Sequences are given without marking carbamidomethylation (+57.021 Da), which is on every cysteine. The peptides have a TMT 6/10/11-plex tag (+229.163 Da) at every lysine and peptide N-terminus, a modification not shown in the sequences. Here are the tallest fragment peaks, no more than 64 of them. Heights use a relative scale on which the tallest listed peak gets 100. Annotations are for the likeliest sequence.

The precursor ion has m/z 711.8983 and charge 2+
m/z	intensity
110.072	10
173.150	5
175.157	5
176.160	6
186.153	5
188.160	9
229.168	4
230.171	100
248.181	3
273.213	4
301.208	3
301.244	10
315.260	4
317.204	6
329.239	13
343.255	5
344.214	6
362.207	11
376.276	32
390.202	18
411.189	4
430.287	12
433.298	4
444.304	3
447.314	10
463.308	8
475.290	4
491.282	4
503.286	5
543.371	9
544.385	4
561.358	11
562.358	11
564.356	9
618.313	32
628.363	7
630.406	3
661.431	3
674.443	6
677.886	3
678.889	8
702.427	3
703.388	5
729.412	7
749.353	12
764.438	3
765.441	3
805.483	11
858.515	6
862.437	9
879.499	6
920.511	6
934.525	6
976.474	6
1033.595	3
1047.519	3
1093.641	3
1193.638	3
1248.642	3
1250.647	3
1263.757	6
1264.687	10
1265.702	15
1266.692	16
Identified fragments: y1 +K at 376.276; y2 +A at 447.314; y3 +N at 561.358; y4 +L at 674.443; y5 +M at 805.483; y6 +D at 920.511; y7 +I at 1033.595; b1 +C at 390.202; b2 +I at 503.286; b3 +D at 618.313; b4 +M at 749.353; b5 +L at 862.437; b6 +N at 976.474; b7 +A at 1047.519; y2-NH3 at 430.287; a1 at 362.207; a2 at 475.290; precursor-NH3++ at 703.388; cleaved tag at 230.171
Likeliest peptide: CIDMLNAK, high, 99%
Modifications: only the fixed ones
Chemical formula: C55[13C]8H109N13[15N]2O17S2
Calculated monoisotopic mass: 1421.7776 Da
Cleavages seen: 7 of 7
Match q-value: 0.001
Source protein: Alpha-soluble NSF attachment protein (NAPA, P54920)
Location: 215-222
Residues the ladder does not order: none

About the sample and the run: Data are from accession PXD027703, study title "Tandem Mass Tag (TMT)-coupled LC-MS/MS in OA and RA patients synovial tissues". The sample under study is from Homo sapiens. Experimental condition: run type: fraction series; material: synovial tissue; mixed groups: rheumatoid arthritis pools and osteoarthritis pools; extract: high pH reversed-phase peptide fraction. Enzyme: trypsin. Instrument = Q Exactive; fragmentation = HCD.